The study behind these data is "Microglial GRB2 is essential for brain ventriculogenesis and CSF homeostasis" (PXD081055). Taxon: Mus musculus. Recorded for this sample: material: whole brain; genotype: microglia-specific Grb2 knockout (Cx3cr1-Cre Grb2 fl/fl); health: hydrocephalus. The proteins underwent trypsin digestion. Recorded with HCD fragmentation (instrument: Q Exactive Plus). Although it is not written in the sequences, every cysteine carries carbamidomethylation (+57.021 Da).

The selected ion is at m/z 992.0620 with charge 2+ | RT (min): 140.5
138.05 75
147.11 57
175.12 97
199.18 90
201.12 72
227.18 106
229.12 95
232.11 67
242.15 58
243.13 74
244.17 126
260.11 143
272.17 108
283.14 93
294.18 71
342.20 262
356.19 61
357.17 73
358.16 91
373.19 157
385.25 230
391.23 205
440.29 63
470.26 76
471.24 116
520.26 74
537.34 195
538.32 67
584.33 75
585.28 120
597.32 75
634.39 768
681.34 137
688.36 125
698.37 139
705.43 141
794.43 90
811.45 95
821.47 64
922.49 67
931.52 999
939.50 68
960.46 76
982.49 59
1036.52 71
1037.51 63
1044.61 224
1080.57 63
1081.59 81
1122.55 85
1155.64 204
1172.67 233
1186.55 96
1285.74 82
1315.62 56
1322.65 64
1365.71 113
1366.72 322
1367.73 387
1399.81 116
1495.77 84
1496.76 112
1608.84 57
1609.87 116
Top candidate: LLDLENIQIPEAPPPVPK
Match confidence: very strong, 99%
Alternative assignments: none
Chemical formula: C92H151N21O27
Theoretical neutral mass: 1982.1088 Da
Cleavages seen: 13 of 17
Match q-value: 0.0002
From protein: Engulfment and cell motility protein 2 (Elmo2, Q8BHL5)
Residues: 703-720
Species: Mus musculus
Precursor neutral mass: 1982.109 Da
Fragment assignments: y1 at 147.11, a2 at 199.18, LD-CO internal at 201.12, b2 at 227.18, LD internal at 229.12, IQ internal at 242.15, LE internal at 243.13, y2 at 244.17, PPV internal at 294.18, b3 at 342.20, NIQ internal at 356.19, LEN internal at 357.17, DLE internal at 358.16, PPPV internal at 391.23, y4 at 440.29, LENI internal at 470.26, LDLE internal at 471.24, y5 at 537.34, b5 at 584.33, y6 at 634.39, b6-NH3 at 681.34, b6 at 698.37, y7 at 705.43, b7-NH3 at 794.43, b7 at 811.45, y15++ at 821.47, b8-NH3 at 922.49, y9 at 931.52, b8 at 939.50, y10 at 1044.61, y11-NH3 at 1155.64, y11 at 1172.67, y12 at 1285.74